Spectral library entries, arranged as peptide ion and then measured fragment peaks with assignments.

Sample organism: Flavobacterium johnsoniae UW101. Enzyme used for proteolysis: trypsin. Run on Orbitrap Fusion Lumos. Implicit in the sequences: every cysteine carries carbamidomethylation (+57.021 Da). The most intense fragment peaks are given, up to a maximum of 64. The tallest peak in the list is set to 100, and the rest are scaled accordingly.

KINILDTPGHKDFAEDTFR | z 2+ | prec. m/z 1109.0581
175.118 16 y1
197.163 17
198.123 5
200.138 18 int. IN-CO
214.190 7 a2
224.175 6 b2-H2O
228.133 25 int. IN
234.144 6
292.140 4 int. PGH
311.206 8
322.186 5 y2
338.217 4 b3-H2O
339.201 10 b3-NH3
341.216 16 int. INI
356.228 10 b3
384.164 5
420.235 5 int. PGHK
423.233 52 y3
424.289 6
441.316 26 a4
452.283 5 b4-NH3
456.242 4 int. NILD
469.310 11 b4
538.259 18 y4
554.399 12 a5
582.394 13 b5
584.338 4
597.273 4
697.419 13 b6
710.332 16 y12++
738.334 14 y6
753.361 5
760.855 4 y13++
761.357 8 y13++ isotope
770.475 5 a7
798.468 9 b7
825.349 8
875.413 5
885.404 57 y7
932.445 4
988.466 4 y17++
988.973 10 y17++ isotope
1000.429 26 y8
1078.539 4
1089.596 6 b10
1091.543 8
1100.055 11 prec-H2O++
1128.524 20 y9
1214.514 4
1231.540 8
1265.579 15 y10
1322.603 22 y11
1332.708 6 b12
1402.633 11 y12-NH3
1416.670 5
1419.654 100 y12
1476.674 10
1502.687 5 y13-H2O
1503.681 6 y13-NH3
1520.702 42 y13
1617.724 4 y14-H2O
1618.711 8 y14-NH3
1635.724 34 y14
1748.807 16 y15
Posterior probability: 0.99

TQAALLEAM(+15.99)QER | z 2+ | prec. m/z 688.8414
129.101 100
130.085 25
136.075 19
147.112 52
175.085 13
175.118 12 y1
195.075 12
226.118 8
230.112 40 b2
231.097 19
242.185 21
247.107 22
249.159 7
260.196 64
265.117 79
275.102 15
293.112 41
301.149 27 b3
354.176 7 b4-H2O
372.186 10 b4
375.223 21
376.218 8
378.165 9
443.223 7
487.268 16
543.809 13
586.242 10
586.292 15 y5-CH4SO
599.312 7
625.340 10
629.321 9
630.325 9
630.827 13
645.322 12
650.289 10 y5
663.333 8
679.829 9
680.855 28
697.314 11
714.339 22
715.333 24 y6-CH4SO
716.391 16
748.379 15
779.331 17 y6
790.443 8
827.421 38
845.432 68
873.406 10
885.437 12
892.414 24 y7
920.441 13
941.499 24 y8-CH4SO
973.526 68
990.485 8
1005.499 14 y8
1012.535 22 y9-CH4SO
1069.573 8
1076.532 14 y9
1083.573 40 y10-CH4SO
1086.609 34
1101.516 18
1102.493 7
1119.521 17
1147.572 14 y10
Posterior probability: 0.99

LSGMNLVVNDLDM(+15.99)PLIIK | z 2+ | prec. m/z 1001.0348
183.112 17 b2-H2O
183.148 13
200.138 19
211.143 30
228.133 27
240.133 48 b3-H2O
246.090 23
253.117 10
258.144 24 b3
260.196 32 y2
263.069 11
266.149 10
303.111 32 int. GMN
313.186 24 int. VVN
324.227 44 int. PLI
327.202 22 int. NLV
329.144 10 int. VND
359.174 13 int. MNL
373.116 15
373.279 20 y3
388.200 10
390.143 28 int. SGMN
410.202 20
416.195 21 int. GMNL
437.311 14 int. PLII
458.204 32
468.189 11
470.241 10
473.205 11 int. LDM(+15.99)P
475.231 15 a5
485.216 22 b5-H2O
486.200 74 b5-NH3
503.226 55 b5
522.291 11
557.271 27
571.289 36
581.400 11
583.415 100 y5
585.268 20
586.283 11
588.315 12 a6
598.299 11 b6-H2O
599.285 19 b6-NH3
602.294 16
605.221 15
616.310 24 b6
640.291 10
666.452 49 y6-CH4SO
670.357 19
704.289 11
715.377 15 b7
730.450 27 y6
781.479 14 y7-CH4SO
845.475 10 y7
894.562 20 y8-CH4SO
958.560 12 y8
1009.588 18 y9-CH4SO
1073.587 12 y9
1123.629 50 y10-CH4SO
1187.629 29 y10
1222.697 88 y11-CH4SO
1286.695 41 y11
1321.765 44 y12-CH4SO
1385.762 18 y12
Posterior probability: 0.99